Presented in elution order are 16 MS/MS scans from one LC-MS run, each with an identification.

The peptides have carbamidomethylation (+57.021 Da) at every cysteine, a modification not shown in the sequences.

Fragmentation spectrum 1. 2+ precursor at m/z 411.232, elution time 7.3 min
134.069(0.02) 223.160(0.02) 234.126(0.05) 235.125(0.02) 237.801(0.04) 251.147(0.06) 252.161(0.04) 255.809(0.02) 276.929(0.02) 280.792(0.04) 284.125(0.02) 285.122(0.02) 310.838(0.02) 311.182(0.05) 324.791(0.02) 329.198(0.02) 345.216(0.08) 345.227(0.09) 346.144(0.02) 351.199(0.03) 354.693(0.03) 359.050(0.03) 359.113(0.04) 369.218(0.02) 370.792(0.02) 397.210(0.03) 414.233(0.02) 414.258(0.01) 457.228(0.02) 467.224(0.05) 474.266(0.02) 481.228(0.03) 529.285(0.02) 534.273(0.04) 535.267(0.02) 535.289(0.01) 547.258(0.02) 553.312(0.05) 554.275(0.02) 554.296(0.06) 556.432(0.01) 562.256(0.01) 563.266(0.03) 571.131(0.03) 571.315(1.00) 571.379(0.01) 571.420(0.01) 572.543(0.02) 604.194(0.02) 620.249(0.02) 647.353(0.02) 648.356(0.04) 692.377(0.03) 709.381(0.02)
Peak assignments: 345.23 is y3, 474.27 is y4, 571.32 is y5, 354.69 is y6++, 251.15 is b2, 534.27 is b5, 647.35 is b6, 553.31 is y5-H2O, 554.30 is y5-NH3, 223.16 is a2, 284.13 is int(PEG), 397.21 is int(PEGL)
Sequences that fit: {"LHPEGLR": 0.99}

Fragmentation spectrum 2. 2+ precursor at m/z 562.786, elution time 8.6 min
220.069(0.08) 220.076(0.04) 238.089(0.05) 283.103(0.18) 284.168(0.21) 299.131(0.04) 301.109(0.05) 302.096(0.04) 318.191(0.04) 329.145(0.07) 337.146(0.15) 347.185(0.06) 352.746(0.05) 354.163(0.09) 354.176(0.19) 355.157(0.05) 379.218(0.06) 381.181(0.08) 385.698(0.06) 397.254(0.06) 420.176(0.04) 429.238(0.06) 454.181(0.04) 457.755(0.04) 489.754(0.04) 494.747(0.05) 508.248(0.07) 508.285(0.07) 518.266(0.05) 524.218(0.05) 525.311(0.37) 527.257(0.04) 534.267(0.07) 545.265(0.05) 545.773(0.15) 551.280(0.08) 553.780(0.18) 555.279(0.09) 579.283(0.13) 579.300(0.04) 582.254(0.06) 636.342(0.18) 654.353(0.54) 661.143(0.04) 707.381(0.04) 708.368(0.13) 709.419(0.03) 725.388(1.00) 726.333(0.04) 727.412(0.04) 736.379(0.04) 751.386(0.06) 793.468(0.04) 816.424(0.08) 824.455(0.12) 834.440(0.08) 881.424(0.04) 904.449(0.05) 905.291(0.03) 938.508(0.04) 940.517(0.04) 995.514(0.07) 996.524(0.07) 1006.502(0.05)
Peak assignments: 284.17 is y2, 397.25 is y3, 525.31 is y4, 654.35 is y5, 725.39 is y6, 824.46 is y7, 938.51 is y8, 995.51 is y9, 301.11 is b3, 508.29 is y4-NH3, 636.34 is y5-H2O, 707.38 is y6-H2O, 708.37 is y6-NH3, 489.75 is y9-NH3++, 283.10 is b3-H2O, 582.25 is b6-H2O, 553.78 is p-H2O++, 329.15 is int(AEQ), 508.25 is int(EQLH), 996.52 is y9 isotope
Sequences that fit: {"EGNVAEQLHK": 0.99}

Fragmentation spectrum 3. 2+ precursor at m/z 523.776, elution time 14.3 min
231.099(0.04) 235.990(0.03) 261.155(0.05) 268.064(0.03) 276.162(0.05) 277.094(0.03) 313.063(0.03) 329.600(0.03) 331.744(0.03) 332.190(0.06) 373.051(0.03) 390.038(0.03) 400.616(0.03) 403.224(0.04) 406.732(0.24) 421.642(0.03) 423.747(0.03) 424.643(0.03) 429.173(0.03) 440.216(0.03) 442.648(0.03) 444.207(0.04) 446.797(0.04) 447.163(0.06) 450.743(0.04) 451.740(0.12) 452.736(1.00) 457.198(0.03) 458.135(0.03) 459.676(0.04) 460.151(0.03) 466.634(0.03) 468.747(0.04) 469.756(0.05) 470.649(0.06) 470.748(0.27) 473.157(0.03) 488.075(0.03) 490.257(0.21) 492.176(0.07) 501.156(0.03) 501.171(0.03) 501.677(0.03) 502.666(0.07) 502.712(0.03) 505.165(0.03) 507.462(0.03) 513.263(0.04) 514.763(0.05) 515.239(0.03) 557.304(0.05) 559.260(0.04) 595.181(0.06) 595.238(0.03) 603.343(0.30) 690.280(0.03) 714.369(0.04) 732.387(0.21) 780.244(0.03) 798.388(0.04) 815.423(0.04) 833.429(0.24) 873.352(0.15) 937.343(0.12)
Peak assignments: 261.16 is y2, 332.19 is y3, 403.22 is y4, 490.26 is y5, 603.34 is y6, 732.39 is y7, 833.43 is y8, 444.21 is b5, 714.37 is y7-H2O, 815.42 is y8-H2O, 514.76 is p-H2O++
Sequences that fit: {"GGVTEISAANK": 0.99}
From protein: Xaa-Pro aminopeptidase 1 (XPNPEP1, Q1JPJ2); Taxon: Bos taurus

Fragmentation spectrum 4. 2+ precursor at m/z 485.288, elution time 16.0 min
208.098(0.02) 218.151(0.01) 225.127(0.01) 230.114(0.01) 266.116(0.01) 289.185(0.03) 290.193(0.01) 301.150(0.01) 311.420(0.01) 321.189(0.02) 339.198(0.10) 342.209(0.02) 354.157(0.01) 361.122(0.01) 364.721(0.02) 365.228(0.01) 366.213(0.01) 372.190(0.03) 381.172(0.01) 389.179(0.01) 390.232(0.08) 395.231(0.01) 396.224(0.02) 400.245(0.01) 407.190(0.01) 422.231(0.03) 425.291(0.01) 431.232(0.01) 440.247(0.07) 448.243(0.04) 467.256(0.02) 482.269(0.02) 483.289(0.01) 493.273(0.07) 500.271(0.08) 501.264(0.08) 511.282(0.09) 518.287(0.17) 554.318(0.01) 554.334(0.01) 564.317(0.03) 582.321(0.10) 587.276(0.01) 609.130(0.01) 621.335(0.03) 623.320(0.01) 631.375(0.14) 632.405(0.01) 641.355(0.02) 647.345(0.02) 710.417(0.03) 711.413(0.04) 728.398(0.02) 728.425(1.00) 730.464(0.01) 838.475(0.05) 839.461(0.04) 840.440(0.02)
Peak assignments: 218.15 is y2, 289.19 is y3, 390.23 is y4, 518.29 is y5, 631.38 is y6, 728.43 is y7, 364.72 is y7++, 339.20 is b3, 500.27 is y5-H2O, 501.26 is y5-NH3, 710.42 is y7-H2O, 711.41 is y7-NH3, 838.48 is y8-H2O, 839.46 is y8-NH3, 225.13 is b2-NH3, 321.19 is b3-H2O, 301.15 is int(QTA), 440.25 is int(PIQT), 467.26 is int(QPIQ), 511.28 is int(PIQTA), 582.32 is int(PIQTAA)
Sequences that fit: {"LQPIQTAAK": 0.99}

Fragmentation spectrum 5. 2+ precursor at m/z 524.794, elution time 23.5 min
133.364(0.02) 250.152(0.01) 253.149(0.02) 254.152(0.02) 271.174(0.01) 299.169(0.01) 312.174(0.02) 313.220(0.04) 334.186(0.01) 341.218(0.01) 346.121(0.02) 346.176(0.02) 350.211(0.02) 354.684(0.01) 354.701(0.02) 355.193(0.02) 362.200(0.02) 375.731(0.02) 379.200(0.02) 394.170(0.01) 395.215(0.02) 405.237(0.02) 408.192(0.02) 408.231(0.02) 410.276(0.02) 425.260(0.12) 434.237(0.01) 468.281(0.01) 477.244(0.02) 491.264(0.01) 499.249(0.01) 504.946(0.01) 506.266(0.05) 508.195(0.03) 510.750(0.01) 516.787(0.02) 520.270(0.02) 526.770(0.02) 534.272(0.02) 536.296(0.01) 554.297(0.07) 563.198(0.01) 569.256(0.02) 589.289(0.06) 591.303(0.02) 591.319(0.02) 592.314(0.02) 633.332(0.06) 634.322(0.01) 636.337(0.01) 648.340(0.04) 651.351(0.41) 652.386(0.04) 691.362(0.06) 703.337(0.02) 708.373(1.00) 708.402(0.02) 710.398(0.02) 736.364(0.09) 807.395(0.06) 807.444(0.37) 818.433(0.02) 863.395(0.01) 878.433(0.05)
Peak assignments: 312.17 is y2, 425.26 is y3, 554.30 is y4, 651.35 is y5, 708.37 is y6, 354.68 is y6++, 807.44 is y7, 341.22 is b4, 408.23 is y3-NH3, 536.30 is y4-H2O, 633.33 is y5-H2O, 634.32 is y5-NH3, 691.36 is y6-NH3, 346.18 is y6-NH3++, 395.22 is y7-H2O++, 313.22 is a4, 477.24 is int(PELH)
Sequences that fit: {"AGLVGPELHR": 0.99}
From protein: Epiplakin 1 (EPPK1, A0A3Q1LMV9); Taxon: Bos taurus

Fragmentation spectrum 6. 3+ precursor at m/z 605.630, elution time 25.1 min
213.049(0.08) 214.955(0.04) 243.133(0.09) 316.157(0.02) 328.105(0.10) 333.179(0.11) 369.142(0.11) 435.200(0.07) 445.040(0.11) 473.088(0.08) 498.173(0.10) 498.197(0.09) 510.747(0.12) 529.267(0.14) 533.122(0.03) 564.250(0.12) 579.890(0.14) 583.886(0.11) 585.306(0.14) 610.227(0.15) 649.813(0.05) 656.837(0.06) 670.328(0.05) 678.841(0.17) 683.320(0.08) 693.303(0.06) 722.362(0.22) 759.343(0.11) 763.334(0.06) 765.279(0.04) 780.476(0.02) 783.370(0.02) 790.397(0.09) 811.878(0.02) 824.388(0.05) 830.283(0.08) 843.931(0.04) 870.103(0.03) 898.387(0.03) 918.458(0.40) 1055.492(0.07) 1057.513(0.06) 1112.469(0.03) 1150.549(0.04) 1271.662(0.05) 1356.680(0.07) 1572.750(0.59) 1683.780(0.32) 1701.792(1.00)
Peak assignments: 790.40 is y7, 918.46 is y8, 1356.68 is y12, 678.84 is y12++, 722.36 is y13++, 1572.75 is y14, 1701.79 is y15, 243.13 is b2, 316.16 is y3-NH3, 670.33 is y12-NH3++, 1683.78 is y15-H2O, 783.37 is b14-H2O++, 811.88 is b15-H2O++
Sequences that fit: {"LEESSTIHQDQTLTGR": 0.90}
From protein: SRSF protein kinase 1 (SRPK1, A0AAA9T593); Taxon: Bos taurus

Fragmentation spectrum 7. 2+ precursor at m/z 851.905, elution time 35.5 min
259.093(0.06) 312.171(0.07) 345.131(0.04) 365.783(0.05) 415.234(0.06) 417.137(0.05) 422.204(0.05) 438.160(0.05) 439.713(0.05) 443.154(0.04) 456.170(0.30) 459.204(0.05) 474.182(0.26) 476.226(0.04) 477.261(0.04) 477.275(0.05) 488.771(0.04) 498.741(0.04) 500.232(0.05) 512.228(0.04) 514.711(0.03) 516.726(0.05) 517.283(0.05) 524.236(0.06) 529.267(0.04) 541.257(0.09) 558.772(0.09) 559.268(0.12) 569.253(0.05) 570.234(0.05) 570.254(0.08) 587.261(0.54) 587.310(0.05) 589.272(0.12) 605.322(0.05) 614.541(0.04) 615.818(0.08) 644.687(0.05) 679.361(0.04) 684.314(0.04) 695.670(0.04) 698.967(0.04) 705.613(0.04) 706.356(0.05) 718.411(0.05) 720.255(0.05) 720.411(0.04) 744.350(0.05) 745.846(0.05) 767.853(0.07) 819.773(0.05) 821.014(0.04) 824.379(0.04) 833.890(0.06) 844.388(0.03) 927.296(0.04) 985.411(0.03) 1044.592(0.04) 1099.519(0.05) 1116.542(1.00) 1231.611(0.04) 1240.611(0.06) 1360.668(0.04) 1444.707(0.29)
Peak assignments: 477.26 is y4, 605.32 is y5, 718.41 is y6, 1116.54 is y10, 558.77 is y10++, 679.36 is y12++, 1444.71 is y13, 259.09 is b2, 474.18 is b4, 587.26 is b5, 684.31 is b6, 985.41 is b9, 587.31 is y5-H2O, 1099.52 is y10-NH3, 456.17 is b4-H2O, 569.25 is b5-H2O, 570.23 is b5-NH3, 559.27 is a5, 512.23 is int(PDDAI)
Sequences that fit: {"EESQLPDDAIQTTQK": 0.99}
From protein: A-kinase anchoring protein 12 (AKAP12, A0A3Q1MSB2); Taxon: Bos taurus

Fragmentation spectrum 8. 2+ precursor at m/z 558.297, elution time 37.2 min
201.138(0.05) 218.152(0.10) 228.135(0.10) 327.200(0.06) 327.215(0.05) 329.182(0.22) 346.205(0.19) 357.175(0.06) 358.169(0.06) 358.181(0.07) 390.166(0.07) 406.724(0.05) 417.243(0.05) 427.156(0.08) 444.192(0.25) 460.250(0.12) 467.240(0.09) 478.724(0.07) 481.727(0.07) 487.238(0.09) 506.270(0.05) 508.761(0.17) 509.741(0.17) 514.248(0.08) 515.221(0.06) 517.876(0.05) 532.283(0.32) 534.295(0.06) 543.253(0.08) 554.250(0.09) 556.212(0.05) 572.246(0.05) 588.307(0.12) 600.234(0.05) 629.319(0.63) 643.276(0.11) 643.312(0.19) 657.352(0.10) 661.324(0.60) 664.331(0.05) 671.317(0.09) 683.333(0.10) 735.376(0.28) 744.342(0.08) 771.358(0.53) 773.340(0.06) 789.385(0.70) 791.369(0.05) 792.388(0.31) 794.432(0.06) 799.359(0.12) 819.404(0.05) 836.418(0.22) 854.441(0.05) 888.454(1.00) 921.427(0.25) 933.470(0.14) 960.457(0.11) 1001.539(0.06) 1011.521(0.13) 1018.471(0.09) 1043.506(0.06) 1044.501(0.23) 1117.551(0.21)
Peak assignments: 218.15 is y2, 346.21 is y3, 532.28 is y4, 661.32 is y5, 789.39 is y6, 888.45 is y7, 1001.54 is y8, 228.14 is b2, 327.20 is b3, 329.18 is y3-NH3, 643.31 is y5-H2O, 357.18 is int(VQE), 515.22 is int(EWQA), 543.25 is int(VQEW), 572.25 is int(QEWQ)
Sequences that fit: {"NLVQEWQAK": 0.99}

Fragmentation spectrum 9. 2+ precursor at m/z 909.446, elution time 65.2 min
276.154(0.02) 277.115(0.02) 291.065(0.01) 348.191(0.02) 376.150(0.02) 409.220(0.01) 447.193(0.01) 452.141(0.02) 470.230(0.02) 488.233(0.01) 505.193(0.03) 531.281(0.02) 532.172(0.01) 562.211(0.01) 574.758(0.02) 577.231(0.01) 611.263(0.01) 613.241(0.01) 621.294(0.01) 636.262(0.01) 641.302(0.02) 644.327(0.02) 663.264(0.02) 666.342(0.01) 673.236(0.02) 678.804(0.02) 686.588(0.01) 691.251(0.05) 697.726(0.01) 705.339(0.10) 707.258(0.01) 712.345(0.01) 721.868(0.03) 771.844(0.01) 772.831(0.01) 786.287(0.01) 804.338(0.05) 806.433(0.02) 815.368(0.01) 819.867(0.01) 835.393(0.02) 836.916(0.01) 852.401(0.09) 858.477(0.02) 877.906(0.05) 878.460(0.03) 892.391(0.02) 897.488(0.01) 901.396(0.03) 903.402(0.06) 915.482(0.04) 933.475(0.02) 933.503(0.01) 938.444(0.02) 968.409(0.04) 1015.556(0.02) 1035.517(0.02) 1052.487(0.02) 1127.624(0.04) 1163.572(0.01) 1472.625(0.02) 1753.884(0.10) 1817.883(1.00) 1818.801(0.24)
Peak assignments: 276.15 is y2, 488.23 is y4, 644.33 is y5, 858.48 is y7, 915.48 is y8, 1127.62 is y10, 721.87 is y13++, 376.15 is b3, 447.19 is b4, 691.25 is b6, 804.34 is b7, 903.40 is b8, 470.23 is y4-H2O, 897.49 is y8-H2O, 673.24 is b6-H2O, 705.34 is b13-H2O++, 1817.88 is p
Sequences that fit: {"M[Oxidation]LDAEDIVGTLRPDEK": 0.90}
From protein: Actinin alpha 4 (ACTN4, A0A452DIE5); Taxon: Bos taurus

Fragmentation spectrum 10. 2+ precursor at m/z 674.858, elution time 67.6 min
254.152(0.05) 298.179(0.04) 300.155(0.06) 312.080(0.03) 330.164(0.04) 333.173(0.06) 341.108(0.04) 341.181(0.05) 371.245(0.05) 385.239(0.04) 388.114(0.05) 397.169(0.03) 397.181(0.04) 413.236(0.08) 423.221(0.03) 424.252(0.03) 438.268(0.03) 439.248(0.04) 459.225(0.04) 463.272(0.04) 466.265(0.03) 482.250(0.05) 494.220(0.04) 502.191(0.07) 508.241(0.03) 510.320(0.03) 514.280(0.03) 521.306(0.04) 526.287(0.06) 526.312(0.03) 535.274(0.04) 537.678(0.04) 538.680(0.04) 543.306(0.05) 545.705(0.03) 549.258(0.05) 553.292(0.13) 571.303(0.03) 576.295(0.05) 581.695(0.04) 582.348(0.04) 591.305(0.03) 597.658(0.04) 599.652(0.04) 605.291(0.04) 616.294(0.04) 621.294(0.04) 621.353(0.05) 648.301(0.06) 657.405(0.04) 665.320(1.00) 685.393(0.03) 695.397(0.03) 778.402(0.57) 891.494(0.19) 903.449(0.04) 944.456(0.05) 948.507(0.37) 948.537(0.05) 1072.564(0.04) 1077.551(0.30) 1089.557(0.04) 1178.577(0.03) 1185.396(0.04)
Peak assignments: 665.32 is y5, 778.40 is y6, 891.49 is y7, 948.51 is y8, 1077.55 is y9, 571.30 is b6, 553.29 is b6-H2O, 543.31 is a6, 300.16 is int(LEG), 330.16 is int(SLE), 413.24 is int(LEGL)
Sequences that fit: {"ASLEGLLPYTER": 0.90}
From protein: Transducin beta-like protein 3 (TBL3, Q2KJJ5); Taxon: Bos taurus

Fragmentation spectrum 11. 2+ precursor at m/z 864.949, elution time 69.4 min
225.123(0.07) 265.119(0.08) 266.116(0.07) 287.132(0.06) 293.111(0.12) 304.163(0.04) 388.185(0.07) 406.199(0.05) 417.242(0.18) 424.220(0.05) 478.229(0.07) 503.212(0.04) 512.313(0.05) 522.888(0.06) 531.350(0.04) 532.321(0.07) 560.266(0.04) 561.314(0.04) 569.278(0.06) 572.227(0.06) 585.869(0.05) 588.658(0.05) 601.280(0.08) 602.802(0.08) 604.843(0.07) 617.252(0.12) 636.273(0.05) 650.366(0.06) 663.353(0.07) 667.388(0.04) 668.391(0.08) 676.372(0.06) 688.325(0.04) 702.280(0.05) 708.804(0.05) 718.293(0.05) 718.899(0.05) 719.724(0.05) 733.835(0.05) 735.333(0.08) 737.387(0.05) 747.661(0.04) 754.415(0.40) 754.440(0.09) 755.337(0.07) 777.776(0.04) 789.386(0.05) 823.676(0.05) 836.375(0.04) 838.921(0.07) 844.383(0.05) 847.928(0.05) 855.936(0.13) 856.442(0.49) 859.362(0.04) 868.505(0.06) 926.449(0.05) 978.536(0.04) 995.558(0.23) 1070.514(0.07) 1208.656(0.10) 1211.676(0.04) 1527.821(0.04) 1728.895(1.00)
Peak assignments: 304.16 is y2, 417.24 is y3, 667.39 is y5, 754.42 is y6, 995.56 is y8, 1208.66 is y10, 604.84 is y10++, 718.90 is y12++, 293.11 is b2, 406.20 is b3, 287.13 is y2-NH3, 512.31 is y4-H2O, 650.37 is y5-NH3, 737.39 is y6-NH3, 978.54 is y8-NH3, 388.19 is b3-H2O, 503.21 is b4-H2O, 617.25 is b5-H2O, 844.38 is b7-H2O, 265.12 is a2, 855.94 is p-H2O++, 856.44 is p-NH3++, 1728.90 is p
Sequences that fit: {"EYLDNVQLSHILER": 0.99}
From protein: ATP binding cassette subfamily D member 3 (ABCD3, A0A3Q1LG95); Taxon: Bos taurus

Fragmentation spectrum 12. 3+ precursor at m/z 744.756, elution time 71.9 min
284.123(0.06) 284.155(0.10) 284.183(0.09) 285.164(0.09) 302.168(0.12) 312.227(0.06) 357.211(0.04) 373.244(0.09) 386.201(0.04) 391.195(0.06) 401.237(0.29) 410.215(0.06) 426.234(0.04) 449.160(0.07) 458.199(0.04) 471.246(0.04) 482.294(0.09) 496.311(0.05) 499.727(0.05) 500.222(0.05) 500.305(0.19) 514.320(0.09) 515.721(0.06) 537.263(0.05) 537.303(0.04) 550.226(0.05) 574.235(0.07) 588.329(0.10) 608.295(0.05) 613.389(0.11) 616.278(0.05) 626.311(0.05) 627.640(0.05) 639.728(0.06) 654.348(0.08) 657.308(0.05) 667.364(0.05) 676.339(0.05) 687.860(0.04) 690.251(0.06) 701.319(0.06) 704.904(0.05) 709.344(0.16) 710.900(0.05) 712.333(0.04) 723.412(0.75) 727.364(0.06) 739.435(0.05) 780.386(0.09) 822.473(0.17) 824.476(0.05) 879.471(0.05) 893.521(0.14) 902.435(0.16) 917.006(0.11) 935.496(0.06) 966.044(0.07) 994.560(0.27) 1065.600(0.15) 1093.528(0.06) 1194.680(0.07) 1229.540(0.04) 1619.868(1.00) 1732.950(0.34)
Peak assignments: 723.41 is y6, 822.47 is y7, 893.52 is y8, 994.56 is y9, 1065.60 is y10, 1619.87 is y15, 1732.95 is y16, 966.04 is y18++, 302.17 is b3, 401.24 is b4, 500.31 is b5, 613.39 is b6, 588.33 is y11-H2O++, 284.16 is b3-H2O, 482.29 is b5-H2O, 373.24 is a4, 312.23 is int(VVI), 426.23 is int(VPQT), 626.31 is int(PDTLQA)
Sequences that fit: {"TTVVVIPDTLQATAVPQTLHK": 0.90}
From protein: Immunoglobulin superfamily member 3 (IGSF3, F1MJ00); Taxon: Bos taurus

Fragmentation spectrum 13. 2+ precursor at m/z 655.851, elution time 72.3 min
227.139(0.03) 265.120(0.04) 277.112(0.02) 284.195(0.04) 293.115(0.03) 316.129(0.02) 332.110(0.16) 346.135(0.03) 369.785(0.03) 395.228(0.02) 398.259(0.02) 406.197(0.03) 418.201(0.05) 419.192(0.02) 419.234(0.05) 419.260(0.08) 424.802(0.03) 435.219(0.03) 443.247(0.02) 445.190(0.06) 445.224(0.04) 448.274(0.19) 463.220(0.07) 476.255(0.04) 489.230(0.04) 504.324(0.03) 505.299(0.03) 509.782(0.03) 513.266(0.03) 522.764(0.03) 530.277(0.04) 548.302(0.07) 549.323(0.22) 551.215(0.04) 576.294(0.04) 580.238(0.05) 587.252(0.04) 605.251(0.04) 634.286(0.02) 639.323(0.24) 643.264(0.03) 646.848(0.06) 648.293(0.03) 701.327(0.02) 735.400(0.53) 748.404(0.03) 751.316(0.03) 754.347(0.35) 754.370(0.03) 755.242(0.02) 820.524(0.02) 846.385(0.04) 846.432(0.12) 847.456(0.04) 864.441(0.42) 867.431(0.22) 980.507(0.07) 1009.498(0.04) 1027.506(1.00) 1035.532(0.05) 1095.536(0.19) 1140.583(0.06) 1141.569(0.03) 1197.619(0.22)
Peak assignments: 448.27 is y4, 549.32 is y5, 735.40 is y6, 864.44 is y7, 1027.51 is y8, 1140.58 is y9, 1197.62 is y10, 284.20 is b3, 576.29 is b5, 846.43 is y7-H2O, 1009.50 is y8-H2O, 548.30 is a5, 646.85 is p-H2O++, 316.13 is int(EW), 406.20 is int(IYE), 580.24 is int(YEWT)
Sequences that fit: {"LGIYEWTSTLK": 0.99}
From protein: Alpha-galactosidase (GLA, E1B725); Taxon: Bos taurus
Looks chimeric with: SEDLLDYGPFR (2+, m/z 656.31): 332.11 is b3, 445.19 is b4, 639.32 is y5, 754.35 is y6, 867.43 is y7, 1095.54 is y9

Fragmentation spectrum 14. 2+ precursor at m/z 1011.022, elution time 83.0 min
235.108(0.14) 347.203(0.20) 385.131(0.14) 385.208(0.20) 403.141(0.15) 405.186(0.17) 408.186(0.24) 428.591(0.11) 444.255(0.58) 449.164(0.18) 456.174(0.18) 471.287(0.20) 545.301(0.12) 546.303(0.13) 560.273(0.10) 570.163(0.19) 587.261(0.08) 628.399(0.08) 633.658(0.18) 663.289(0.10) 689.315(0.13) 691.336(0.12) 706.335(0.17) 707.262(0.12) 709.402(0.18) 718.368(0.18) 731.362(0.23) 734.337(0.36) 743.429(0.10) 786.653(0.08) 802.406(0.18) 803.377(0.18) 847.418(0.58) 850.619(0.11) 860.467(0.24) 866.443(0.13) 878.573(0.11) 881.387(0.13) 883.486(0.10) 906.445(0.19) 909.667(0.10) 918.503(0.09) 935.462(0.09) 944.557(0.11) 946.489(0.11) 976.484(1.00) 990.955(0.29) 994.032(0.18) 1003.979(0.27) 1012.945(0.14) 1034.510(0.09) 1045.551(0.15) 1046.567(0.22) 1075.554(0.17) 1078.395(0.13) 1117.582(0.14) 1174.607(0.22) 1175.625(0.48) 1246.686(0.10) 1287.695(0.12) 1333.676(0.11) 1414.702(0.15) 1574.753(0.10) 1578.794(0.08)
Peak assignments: 347.20 is y3, 444.26 is y4, 545.30 is y5, 976.48 is y9, 1075.55 is y10, 1174.61 is y11, 1287.70 is y12, 385.21 is b4, 587.26 is b6, 734.34 is b7, 847.42 is b8, 946.49 is b9, 1045.55 is b10, 706.34 is a7
Sequences that fit: {"LAAESDFIVVACSLTPATR": 0.99}
From protein: Glyoxylate reductase/hydroxypyruvate reductase (GRHPR, F1MB84); Taxon: Bos taurus

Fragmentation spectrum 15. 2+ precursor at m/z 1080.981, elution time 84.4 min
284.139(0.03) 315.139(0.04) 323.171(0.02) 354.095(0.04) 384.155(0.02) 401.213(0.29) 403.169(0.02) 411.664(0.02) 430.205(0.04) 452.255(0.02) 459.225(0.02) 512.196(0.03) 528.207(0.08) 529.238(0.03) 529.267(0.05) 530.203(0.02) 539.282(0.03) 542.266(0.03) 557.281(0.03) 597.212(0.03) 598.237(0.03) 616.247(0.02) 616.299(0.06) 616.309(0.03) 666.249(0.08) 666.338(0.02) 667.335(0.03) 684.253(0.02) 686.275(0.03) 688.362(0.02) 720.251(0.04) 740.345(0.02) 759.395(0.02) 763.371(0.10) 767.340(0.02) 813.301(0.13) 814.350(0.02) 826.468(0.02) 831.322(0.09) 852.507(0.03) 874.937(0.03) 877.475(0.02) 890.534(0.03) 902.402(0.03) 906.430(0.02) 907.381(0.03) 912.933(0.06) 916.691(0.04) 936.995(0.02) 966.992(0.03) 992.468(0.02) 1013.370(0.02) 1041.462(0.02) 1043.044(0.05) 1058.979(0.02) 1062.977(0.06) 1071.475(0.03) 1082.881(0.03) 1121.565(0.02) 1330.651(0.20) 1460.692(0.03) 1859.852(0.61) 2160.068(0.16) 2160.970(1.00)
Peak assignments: 401.21 is y3, 529.27 is y4, 616.31 is y5, 763.37 is y6, 1330.65 is y11, 1859.85 is y16, 528.21 is b4, 831.32 is b7, 1041.46 is b9, 684.25 is b6-H2O, 813.30 is b7-H2O, 2160.97 is p, 530.20 is int(PESSE)
Sequences that fit: {"DWPESSEPIEDIFSQPER": 0.90}
From protein: NACHT, LRR and PYD domains-containing protein 9 (NLRP9, Q288C4); Taxon: Bos taurus

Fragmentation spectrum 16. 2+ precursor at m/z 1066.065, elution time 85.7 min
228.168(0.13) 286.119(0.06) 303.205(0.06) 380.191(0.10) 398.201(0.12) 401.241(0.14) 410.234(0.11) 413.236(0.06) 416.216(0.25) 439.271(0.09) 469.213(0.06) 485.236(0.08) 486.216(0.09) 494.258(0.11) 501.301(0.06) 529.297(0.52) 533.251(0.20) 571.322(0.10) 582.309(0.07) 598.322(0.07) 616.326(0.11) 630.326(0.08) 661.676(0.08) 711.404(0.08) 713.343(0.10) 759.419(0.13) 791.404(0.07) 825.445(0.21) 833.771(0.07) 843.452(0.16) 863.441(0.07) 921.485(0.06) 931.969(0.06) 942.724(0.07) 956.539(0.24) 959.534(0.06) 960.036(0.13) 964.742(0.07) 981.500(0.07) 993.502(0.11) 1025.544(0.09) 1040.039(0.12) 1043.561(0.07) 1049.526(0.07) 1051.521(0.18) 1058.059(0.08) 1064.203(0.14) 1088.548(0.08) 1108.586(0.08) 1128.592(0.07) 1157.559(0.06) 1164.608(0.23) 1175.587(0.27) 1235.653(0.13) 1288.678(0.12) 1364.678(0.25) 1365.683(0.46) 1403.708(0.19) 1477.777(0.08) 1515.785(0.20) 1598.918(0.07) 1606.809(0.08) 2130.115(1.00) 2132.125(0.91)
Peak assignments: 303.21 is y3, 533.25 is y5, 759.42 is y7, 1088.55 is y10, 1175.59 is y11, 1288.68 is y12, 1515.79 is y14, 416.22 is b4, 529.30 is b5, 616.33 is b6, 843.45 is b8, 956.54 is b9, 1043.56 is b10, 228.17 is y2-H2O, 1157.56 is y11-H2O, 398.20 is b4-H2O, 598.32 is b6-H2O, 711.40 is b7-H2O, 825.45 is b8-H2O, 1025.54 is b10-H2O, 501.30 is a5
Sequences that fit: {"SQSLLSLNLSTNNLLDDGVK": 0.90}
From protein: NLR family pyrin domain containing 14 (NLRP14, A0A3Q1LRH3); Taxon: Bos taurus

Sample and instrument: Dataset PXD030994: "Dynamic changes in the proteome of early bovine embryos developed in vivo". The sample comes from Bos taurus. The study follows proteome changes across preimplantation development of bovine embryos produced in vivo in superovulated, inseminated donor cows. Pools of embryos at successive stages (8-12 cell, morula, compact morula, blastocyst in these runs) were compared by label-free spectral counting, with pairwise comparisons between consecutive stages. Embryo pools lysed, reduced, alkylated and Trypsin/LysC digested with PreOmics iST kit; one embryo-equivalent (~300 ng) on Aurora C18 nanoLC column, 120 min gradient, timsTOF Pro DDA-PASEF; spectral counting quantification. Experimental condition: strain: Holstein (donor dams); material: pooled embryos; setting: developed in vivo; time: blastocyst. Enzymatic digestion was performed using trypsin. MS/MS acquired on timsTOF Pro.